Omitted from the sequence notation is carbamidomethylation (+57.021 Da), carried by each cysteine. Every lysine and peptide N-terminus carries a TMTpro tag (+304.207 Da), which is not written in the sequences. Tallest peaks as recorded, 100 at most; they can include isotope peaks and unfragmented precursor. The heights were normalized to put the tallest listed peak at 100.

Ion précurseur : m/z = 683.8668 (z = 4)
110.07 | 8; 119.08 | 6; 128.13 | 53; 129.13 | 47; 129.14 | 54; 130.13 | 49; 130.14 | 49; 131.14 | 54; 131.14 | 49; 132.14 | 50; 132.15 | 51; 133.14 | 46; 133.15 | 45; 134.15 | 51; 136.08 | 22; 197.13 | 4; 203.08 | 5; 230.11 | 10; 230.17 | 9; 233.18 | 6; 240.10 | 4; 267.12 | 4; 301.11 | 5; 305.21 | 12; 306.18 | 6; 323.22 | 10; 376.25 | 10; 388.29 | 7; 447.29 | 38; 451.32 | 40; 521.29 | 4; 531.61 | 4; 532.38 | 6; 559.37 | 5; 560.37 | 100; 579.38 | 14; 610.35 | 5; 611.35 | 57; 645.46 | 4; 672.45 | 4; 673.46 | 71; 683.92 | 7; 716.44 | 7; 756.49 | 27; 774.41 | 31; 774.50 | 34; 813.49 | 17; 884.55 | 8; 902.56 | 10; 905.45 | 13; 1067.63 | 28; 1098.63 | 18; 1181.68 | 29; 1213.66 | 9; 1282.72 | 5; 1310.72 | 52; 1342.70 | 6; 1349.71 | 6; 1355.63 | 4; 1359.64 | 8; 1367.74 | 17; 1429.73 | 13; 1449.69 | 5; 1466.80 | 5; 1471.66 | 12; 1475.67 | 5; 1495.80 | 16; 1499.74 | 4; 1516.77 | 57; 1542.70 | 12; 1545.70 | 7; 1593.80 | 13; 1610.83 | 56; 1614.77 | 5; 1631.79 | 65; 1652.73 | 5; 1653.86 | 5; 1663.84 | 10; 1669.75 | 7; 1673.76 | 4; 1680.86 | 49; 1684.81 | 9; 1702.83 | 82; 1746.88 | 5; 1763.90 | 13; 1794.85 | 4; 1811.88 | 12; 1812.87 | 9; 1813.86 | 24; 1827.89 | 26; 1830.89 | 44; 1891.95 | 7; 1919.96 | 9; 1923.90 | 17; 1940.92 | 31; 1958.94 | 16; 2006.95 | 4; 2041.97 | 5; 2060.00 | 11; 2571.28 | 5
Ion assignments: H immonium at 110.07, reporter at 128.13, reporter at 129.13, reporter at 129.14, reporter at 130.13, reporter at 130.14, reporter at 131.14, reporter at 131.14, reporter at 132.14, reporter at 132.15, reporter at 133.14, reporter at 133.15, reporter at 134.15, internal TQ at 230.11, whole tag at 305.21, b1 at 376.25, b2 at 447.29, y1 at 451.32, a3 at 532.38, b3 at 560.37, y2 at 579.38, a4 at 645.46, b4 at 673.46, y3 at 716.44, b5-H2O at 756.49, b5 at 774.50, y4 at 813.49, b6-H2O at 884.55, b6 at 902.56, y6 at 1098.63, y7 at 1213.66, y8 at 1342.70, y9 at 1429.73, y10-NH3 at 1499.74, y10 at 1516.77, y11-NH3 at 1614.77, y11 at 1631.79, y12-H2O at 1684.81, y12 at 1702.83, y13-NH3 at 1813.86, y13 at 1830.89, b15 at 1919.96, y14-H2O at 1940.92, y14 at 1958.94, y15-H2O at 2041.97, y15 at 2060.00
Leading candidate: AALLTQQADSSEDREPHQK - 0.99
Mods: only the fixed ones
Chemical formula: C103[13C]14H192N30[15N]4O40
Monoisotopic mass: 2731.4386 Da
Matched intensity: 68%
Bond coverage: 17 of 18
Species: Rattus norvegicus
Neutral mass: 2731.438 Da
Stretches of unproven order: R14-E15
Probable second peptide in the scan: SENKNEGQDAM[Oxidation]MYCK [z=4] - b2 at 521.29, y2 at 611.35, y3 at 774.41, y4 at 905.45, b4 at 1067.63, b5 at 1181.68, b6 at 1310.72, b7 at 1367.74, b8 at 1495.80, b9 at 1610.83

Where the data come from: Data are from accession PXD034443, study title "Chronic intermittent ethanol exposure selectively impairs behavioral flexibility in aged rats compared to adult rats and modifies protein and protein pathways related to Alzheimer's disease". Organism of origin: Rattus norvegicus. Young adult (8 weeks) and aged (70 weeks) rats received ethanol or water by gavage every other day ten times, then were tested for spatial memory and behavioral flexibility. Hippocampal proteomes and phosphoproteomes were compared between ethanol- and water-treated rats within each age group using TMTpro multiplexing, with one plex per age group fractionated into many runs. The sample: material: hippocampus; time: aged (70 weeks old at start); tmt mix: ethanol gavage and water gavage rats; fraction: 24. Enzyme: trypsin. Spectra from Q Exactive HF.